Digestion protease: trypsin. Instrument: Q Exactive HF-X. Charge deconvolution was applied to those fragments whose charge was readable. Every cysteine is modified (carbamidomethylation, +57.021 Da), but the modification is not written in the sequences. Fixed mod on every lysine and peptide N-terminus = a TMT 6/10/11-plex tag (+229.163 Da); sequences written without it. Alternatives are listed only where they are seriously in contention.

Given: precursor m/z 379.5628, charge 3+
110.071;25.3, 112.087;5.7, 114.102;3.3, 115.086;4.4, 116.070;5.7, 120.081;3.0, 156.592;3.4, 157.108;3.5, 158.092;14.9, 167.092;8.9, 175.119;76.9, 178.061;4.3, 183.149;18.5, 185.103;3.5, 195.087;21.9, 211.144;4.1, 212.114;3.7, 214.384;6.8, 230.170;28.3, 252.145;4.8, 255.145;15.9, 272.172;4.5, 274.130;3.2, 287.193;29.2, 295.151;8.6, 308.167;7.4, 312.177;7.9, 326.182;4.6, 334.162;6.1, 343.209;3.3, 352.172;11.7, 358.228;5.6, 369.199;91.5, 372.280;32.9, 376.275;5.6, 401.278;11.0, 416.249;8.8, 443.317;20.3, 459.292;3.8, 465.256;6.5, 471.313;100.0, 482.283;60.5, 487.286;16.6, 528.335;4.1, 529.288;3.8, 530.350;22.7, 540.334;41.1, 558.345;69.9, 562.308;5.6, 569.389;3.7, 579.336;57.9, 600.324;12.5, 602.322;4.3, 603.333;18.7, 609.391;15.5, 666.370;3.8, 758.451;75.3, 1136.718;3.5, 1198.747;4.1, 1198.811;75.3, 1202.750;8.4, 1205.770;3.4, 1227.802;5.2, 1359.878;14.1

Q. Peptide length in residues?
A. Number of residues: 9.

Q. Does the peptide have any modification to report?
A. None to report.

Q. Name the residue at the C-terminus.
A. R = arginine.

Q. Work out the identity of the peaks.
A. 175.12 y1+; 312.18 y2+; 156.59 y2++; 369.20 y3+; 185.10 y3++; 482.28 y4+; 579.34 y5+; 666.37 y6+; 287.19 b1+; 471.31 b3+; 558.35 b4+; 157.11 y1-H2O+; 158.09 y1-NH3+; 295.15 y2-NH3+; 352.17 y3-NH3+; 465.26 y4-NH3+; 562.31 y5-NH3+; 540.33 b4-H2O+; 372.28 a2+; 443.32 a3+; 530.35 a4+; 167.09 internal-GH-CO; 183.15 internal-PL-CO; 195.09 internal-GH; 211.14 internal-PL; 110.07 H immonium; 112.09 R-NH3 immonium; 230.17 tag ion

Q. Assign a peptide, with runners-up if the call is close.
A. GLASPLGHR [near certain]

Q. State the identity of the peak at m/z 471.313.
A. What appears at m/z 471.313 is b3+, namely the first 3 residues (GLA), charge 1+.

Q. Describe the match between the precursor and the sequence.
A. Referenced to the computed m/z of 379.5628, the error is +0.1 ppm.

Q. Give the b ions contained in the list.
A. b1, b3 and b4.